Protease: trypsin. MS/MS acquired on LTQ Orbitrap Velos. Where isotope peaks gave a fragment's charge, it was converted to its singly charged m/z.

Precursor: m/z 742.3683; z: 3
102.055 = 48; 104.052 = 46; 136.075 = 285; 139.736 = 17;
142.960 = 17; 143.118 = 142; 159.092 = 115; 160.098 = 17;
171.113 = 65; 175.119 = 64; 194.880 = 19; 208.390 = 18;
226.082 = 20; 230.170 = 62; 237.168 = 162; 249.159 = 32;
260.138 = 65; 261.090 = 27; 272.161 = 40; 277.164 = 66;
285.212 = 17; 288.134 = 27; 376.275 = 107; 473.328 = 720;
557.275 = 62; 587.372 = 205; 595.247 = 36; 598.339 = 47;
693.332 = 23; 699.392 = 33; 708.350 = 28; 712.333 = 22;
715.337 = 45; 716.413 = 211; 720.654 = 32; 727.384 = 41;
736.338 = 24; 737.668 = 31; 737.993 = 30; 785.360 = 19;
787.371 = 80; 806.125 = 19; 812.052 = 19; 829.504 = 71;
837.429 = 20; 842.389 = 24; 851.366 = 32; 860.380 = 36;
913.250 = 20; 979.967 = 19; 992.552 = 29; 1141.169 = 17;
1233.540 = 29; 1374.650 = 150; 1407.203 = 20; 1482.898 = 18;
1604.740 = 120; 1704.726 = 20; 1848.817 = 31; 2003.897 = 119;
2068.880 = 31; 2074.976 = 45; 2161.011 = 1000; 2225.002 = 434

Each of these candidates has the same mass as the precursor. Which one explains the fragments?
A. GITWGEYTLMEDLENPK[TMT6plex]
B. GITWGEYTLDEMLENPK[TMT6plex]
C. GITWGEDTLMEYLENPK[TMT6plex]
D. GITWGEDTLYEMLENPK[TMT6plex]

C
Matched b and y ions per candidate: 8 for A, 8 for B, 11 for C and 9 for D.

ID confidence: secure, 99%
Fragment ions:
mz,ion
102.055,E immonium
104.052,M immonium
136.075,Y immonium
143.118,a2
159.092,W immonium
171.113,b2
230.170,cleaved tag
237.168,y2(2+)
260.138,int TW-CO
261.090,int ME
272.161,b3
288.134,int TW
376.275,y1
473.328,y2
587.372,y3
699.392,y4-NH3
716.413,y4
829.504,y5
860.380,b8
992.552,y6
1233.540,b11